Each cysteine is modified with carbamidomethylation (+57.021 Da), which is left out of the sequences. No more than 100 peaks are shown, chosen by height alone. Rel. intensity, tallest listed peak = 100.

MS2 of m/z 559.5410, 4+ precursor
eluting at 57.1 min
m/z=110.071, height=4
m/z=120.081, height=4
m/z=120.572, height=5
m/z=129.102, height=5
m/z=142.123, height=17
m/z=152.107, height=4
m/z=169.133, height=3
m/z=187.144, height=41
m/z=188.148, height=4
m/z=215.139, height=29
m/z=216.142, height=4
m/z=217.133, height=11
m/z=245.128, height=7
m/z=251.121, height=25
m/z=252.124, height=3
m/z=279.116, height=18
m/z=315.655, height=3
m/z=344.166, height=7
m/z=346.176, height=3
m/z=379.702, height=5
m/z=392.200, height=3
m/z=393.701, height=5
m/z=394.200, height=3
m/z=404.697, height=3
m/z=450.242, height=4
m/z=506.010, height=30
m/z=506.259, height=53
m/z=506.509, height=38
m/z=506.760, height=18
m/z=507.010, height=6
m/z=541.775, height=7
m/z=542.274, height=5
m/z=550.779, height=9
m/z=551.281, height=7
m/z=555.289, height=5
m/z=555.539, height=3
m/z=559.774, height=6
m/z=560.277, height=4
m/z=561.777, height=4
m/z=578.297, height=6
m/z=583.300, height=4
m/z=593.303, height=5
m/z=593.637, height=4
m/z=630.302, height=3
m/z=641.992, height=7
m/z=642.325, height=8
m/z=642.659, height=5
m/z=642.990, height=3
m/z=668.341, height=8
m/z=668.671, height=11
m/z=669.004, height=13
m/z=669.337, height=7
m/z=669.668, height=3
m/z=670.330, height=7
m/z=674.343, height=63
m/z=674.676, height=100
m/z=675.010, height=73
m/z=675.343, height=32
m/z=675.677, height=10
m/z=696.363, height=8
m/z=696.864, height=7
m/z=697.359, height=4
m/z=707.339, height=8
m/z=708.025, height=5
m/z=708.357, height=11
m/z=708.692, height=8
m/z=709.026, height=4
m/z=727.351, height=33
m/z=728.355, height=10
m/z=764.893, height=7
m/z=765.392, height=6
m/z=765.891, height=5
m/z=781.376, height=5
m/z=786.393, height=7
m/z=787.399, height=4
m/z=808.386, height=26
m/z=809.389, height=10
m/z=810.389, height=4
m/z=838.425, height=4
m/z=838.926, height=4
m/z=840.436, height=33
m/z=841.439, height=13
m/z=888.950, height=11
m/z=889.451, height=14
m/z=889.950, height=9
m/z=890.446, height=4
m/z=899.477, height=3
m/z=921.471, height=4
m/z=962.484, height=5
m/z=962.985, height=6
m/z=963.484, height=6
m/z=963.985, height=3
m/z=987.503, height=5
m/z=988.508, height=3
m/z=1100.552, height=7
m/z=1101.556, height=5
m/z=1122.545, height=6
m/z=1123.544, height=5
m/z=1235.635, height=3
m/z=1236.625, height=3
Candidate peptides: none found

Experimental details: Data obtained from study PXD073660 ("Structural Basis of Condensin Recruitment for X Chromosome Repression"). Taxon: Caenorhabditis elegans. Conditions of this sample: treatment: BS3 cross-linking; dose: 0.5 mM BS3; extract: in-gel trypsin digest of cross-linked bands. The sample was digested using trypsin. Instrument | Orbitrap Ascend.